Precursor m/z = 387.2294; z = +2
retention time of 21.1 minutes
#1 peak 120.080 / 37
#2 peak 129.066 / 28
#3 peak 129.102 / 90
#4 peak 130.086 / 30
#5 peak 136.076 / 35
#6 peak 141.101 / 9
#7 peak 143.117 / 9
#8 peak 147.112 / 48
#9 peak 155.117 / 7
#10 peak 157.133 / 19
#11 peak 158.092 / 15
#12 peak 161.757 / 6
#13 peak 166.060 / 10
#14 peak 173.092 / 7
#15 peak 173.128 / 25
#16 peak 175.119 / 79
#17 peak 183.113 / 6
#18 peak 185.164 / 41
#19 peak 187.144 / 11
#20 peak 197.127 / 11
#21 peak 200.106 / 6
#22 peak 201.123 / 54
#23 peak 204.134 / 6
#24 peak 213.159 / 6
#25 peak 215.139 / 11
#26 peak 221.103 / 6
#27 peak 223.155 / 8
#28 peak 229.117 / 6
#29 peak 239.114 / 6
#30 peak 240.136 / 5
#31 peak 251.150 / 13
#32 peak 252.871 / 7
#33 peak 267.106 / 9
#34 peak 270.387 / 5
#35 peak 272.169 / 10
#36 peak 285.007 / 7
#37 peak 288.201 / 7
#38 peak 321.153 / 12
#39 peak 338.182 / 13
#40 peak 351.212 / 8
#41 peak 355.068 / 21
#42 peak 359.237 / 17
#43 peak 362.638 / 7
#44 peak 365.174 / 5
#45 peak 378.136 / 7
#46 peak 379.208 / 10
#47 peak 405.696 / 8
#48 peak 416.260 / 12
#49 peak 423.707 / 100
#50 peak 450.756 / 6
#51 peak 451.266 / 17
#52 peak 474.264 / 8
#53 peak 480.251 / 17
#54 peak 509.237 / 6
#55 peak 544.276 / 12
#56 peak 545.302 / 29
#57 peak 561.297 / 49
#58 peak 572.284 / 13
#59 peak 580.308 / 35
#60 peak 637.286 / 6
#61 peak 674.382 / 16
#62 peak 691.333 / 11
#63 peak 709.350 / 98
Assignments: 175.119 y1 +R, 359.237 y3 +IA, 474.264 y4 +D, 561.297 y5 +S, 674.382 y6 +L, 213.159 b2 +VL, 158.092 y1-NH3, 544.276 y5-NH3, 185.164 a2
Likeliest peptide: VLSDIAR
Match confidence: likely
Measured neutral mass: 772.444 Da

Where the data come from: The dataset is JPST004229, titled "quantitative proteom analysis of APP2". The sample originates from Arabidopsis thaliana. The study examines how Rubisco large subunit (RbcL) in Arabidopsis is processed at its N-terminus by chloroplast aminopeptidases (MetAP1C, AMPP2) and the acetyltransferase GNAT7. It asks how disrupting this pathway affects Rubisco assembly, stimulation and stability. This dataset is a quantitative proteome analysis related to AMPP2. Enzymatic digestion was performed using trypsin. Instrument = Orbitrap Exploris 480; fragmentation = HCD.